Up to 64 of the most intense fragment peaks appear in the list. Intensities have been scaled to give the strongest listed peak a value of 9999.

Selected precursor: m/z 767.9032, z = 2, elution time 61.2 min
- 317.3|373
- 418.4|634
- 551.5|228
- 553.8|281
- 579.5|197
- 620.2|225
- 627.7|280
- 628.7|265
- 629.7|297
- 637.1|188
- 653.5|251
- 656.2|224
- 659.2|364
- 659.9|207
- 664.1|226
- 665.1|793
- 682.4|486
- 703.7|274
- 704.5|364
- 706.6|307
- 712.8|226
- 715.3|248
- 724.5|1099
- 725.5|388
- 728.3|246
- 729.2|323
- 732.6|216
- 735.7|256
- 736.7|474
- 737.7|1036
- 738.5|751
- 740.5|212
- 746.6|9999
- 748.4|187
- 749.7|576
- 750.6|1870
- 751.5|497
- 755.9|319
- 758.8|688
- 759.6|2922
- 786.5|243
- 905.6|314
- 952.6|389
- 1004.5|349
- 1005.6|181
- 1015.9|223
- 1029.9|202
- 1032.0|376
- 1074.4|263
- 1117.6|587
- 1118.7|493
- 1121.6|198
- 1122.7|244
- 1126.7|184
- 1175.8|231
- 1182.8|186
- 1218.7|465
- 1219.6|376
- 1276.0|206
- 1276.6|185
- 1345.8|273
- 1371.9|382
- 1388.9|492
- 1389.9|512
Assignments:
317.3: y3 +GLK
418.4: y4 +T
786.5: y7 +RVI
665.1: y12++
905.6: b7
1004.5: b8 +V
1117.6: b9 +I
1218.7: b10 +T
1388.9: b12 +GL
1126.7: y10-NH3
1005.6: b8 isotope
1118.7: b9 isotope
1219.6: b10 isotope
1389.9: b12 isotope
Rank 1: (carb)-YGQNNERVITGLK
Probability: 85%
Could also be: something else (15%)
Modified residues: carbamylation on the N-terminus | Calculated mass: 1533.7900 Da | Precursor mass error: +1.2 ppm | Share of listed intensity explained: 16% | Bond coverage: 7 of 12 | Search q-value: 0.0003 | From protein: Small ribosomal subunit protein uS8 (rpsH, P12879) | Taxon: Bacillus subtilis | Measured neutral mass: 1533.792 Da | Order not fixed by the main ion series: G2-E6, G11-L12

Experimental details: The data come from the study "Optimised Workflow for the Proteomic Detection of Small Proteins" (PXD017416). In terms of species, the sample is from Bacillus subtilis subsp. subtilis str. 168. Conditions of this sample: strain: 168 trp+; material: cells; extract: Lys-C digest; method: LTQ Orbitrap Elite, CID. The fragments were produced by CID. Fragment tolerance: 0.5 m/z.